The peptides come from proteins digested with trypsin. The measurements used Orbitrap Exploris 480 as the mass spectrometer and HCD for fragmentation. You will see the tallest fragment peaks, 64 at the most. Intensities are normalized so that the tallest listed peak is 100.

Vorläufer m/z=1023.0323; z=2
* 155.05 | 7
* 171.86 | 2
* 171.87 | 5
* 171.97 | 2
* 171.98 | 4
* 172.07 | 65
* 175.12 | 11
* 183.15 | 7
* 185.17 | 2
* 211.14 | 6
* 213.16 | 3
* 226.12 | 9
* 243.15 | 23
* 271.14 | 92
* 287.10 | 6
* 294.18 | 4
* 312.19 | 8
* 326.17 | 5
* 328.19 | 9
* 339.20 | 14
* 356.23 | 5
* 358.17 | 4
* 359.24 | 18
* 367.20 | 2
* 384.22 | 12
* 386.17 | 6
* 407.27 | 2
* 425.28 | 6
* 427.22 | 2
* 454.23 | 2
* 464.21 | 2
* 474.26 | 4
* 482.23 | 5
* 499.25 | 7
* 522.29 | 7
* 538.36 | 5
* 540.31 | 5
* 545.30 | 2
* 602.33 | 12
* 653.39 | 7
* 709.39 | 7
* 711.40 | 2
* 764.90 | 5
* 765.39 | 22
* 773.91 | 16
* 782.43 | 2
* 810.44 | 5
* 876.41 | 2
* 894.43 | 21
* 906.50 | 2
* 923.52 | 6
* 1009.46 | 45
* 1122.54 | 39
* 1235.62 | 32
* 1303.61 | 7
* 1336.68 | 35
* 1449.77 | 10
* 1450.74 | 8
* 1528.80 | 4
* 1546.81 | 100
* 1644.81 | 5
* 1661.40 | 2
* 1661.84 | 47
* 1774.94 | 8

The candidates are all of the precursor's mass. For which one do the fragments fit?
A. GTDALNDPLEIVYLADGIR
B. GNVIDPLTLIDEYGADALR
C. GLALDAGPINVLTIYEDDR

GNVIDPLTLIDEYGADALR, option B.

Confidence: very strong, 99%
Fragment matches: [(1546.81, "y14"), (271.14, "b3"), (172.07, "b2"), (1661.84, "y15"), (1009.46, "y9"), (1122.54, "y10"), (1336.68, "y12"), (1235.62, "y11"), (243.15, "a3"), (765.39, "y7"), (894.43, "y8"), (359.24, "y3"), (773.91, "y14++"), (602.33, "y6"), (384.22, "b4"), (175.12, "y1"), (1449.77, "y13"), (328.19, "internal-VID"), (1774.94, "y16"), (312.19, "internal-PLT"), (183.15, "internal-PL-CO"), (499.25, "b5"), (155.05, "b2-NH3"), (709.39, "b7"), (653.39, "internal-PLTLID"), (211.14, "internal-PL"), (425.28, "internal-PLTL"), (923.52, "b9"), (764.90, "y14-H2O++"), (810.44, "b8"), (356.23, "a4"), (482.23, "b5-NH3"), (326.17, "internal-IDP"), (538.36, "internal-PLTLI"), (1644.81, "y15-NH3"), (294.18, "internal-PLT-H2O"), (1528.80, "y14-H2O"), (474.26, "y4"), (213.16, "internal-VI"), (185.17, "internal-VI-CO"), (367.20, "b4-NH3"), (906.50, "b9-NH3"), (427.22, "internal-DPLT"), (545.30, "y5")]